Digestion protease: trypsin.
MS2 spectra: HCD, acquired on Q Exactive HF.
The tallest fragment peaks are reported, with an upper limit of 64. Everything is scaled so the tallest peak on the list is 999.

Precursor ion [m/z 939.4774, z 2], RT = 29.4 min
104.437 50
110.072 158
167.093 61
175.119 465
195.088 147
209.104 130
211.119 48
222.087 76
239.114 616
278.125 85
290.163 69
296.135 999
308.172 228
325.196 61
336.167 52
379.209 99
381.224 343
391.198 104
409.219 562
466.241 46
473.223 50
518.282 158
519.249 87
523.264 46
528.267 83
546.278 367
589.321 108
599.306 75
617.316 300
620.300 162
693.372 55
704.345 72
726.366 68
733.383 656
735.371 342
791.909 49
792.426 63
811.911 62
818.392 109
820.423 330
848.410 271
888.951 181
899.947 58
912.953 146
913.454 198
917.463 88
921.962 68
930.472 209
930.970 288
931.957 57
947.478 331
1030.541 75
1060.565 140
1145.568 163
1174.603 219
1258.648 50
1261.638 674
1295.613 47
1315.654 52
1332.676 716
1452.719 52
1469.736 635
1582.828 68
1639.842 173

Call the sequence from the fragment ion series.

Precursor (2+) at m/z 939.4774: neutral mass 1876.940 Da.

With water plus a proton (19.018) as the starting point, the y ladder from the C-terminus reads:
y1 175.119: +156.101 = R
y? 519.249: +344.130 = residues not identified by this step
y? 620.300: +101.051 = T
y? 733.383: +113.083 = L/I
y? 848.410: +115.027 = D
y? 947.478: +99.068 = V
y? 1060.565: +113.087 = L/I
y? 1174.603: +114.038 = N
y? 1261.638: +87.035 = S
y? 1332.676: +71.038 = A
y? 1469.736: +137.060 = H
y? 1582.828: +113.092 = L/I
y? 1639.842: +57.014 = G
From the last y ion to the whole peptide (MH+): 238.11 = possibly H + T (order not shown)

b series, reading in from the N-terminus, initial value a proton (1.007):
b2 239.114: +238.107 = possibly H + T (order not shown)
b3 296.135: +57.021 = G
b4 409.219: +113.084 = L/I
b5 546.278: +137.059 = H
b6 617.316: +71.038 = A
b7 704.345: +87.029 = S
b8 818.392: +114.047 = N
b10 1030.541: +212.149 = possibly L/I + V (order not shown)
b11 1145.568: +115.027 = D
b12 1258.648: +113.080 = L/I

That gives [238.107 Da]GLHASNLVDLT[344.130 Da]R; these steps do not settle the rest. L = Leu or Ile.

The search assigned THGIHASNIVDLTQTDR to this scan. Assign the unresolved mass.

TH accounts for the 238.107 gap (calc. 238.107).
QTD accounts for the 344.130 gap (calc. 344.133).
Total: 1876.939 Da calculated, 1876.940 Da from the precursor.

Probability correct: 99%
Peak assignments: {"110.072": "immonium H", "167.093": "int HG-CO", "175.119": "y1+", "195.088": "int HG", "209.104": "int HA", "211.119": "a2+", "239.114": "b2+", "278.125": "b3-H2O+", "296.135": "b3+", "308.172": "int HGI", "379.209": "int GIHA", "381.224": "a4+", "409.219": "b4+", "466.241": "b9++", "518.282": "a5+", "519.249": "y4+", "528.267": "b5-H2O+", "546.278": "b5+", "589.321": "a6+", "599.306": "b6-H2O+", "617.316": "b6+", "620.300": "y5+", "704.345": "b7+", "726.366": "y13-H2O++", "733.383": "y6+", "735.371": "y13++", "791.909": "y14++", "811.911": "y15-NH3++", "818.392": "b8+", "820.423": "y15++", "848.410": "y7+", "888.951": "y16++", "930.472": "precursor-H2O++", "930.970": "precursor-NH3++", "947.478": "y8+", "1030.541": "b10+", "1060.565": "y9+", "1145.568": "b11+", "1174.603": "y10+", "1258.648": "b12+", "1261.638": "y11+", "1315.654": "y12-NH3+", "1332.676": "y12+", "1452.719": "y13-NH3+", "1469.736": "y13+", "1582.828": "y14+", "1639.842": "y15+"}